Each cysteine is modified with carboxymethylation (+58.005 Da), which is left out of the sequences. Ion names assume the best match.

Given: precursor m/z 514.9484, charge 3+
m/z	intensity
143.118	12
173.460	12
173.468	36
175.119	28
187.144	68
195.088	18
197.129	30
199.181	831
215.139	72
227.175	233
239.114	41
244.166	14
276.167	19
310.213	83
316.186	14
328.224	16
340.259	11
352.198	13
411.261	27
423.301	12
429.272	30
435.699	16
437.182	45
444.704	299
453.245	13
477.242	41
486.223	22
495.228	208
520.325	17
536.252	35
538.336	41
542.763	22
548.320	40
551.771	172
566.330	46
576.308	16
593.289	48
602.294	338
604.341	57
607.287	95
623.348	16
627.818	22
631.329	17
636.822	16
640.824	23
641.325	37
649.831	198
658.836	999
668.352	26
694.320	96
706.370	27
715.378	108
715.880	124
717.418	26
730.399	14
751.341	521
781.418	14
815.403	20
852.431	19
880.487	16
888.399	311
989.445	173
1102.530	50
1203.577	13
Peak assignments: 175.119 is y1 | 276.167 is y2 | 437.182 is y3 | 536.252 is y4 | 607.287 is y5 | 694.320 is y6 | 751.341 is y7 | 888.399 is y8 | 444.704 is y8++ | 989.445 is y9 | 495.228 is y9++ | 1102.530 is y10 | 551.771 is y10++ | 1203.577 is y11 | 602.294 is y11++ | 658.836 is y12++ | 715.378 is y13++ | 227.175 is b2 | 340.259 is b3 | 435.699 is y8-H2O++ | 486.223 is y9-H2O++ | 542.763 is y10-H2O++ | 593.289 is y11-H2O++ | 649.831 is y12-H2O++ | 706.370 is y13-H2O++ | 423.301 is b4-H2O | 199.181 is a2 | 187.144 is internal-LT-CO | 195.088 is internal-HG | 197.129 is internal-LT-H2O | 215.139 is internal-LT | 239.114 is internal-TH | 310.213 is internal-ILT-H2O | 316.186 is internal-TLT | 328.224 is internal-ILT | 352.198 is internal-LTH | 429.272 is internal-LTLT | 453.245 is internal-TLTH | 715.880 is y13++ iso1
Peptide candidates:
* LILTLTHGSAVCTR (firm, 99%)
Elemental formula: C66H115N19O21S | Calculated monoisotopic mass: 1541.8236 Da | Precursor error: -0.1 ppm | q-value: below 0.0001 | Neutral mass: 1541.823 Da | Residues the ladder does not order: none

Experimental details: Sample species: Sus scrofa. Sample conditions: material: vocal fold; treatment: native (not decellularized). The peptides result from digestion with trypsin. The spectra were recorded on Orbitrap Fusion.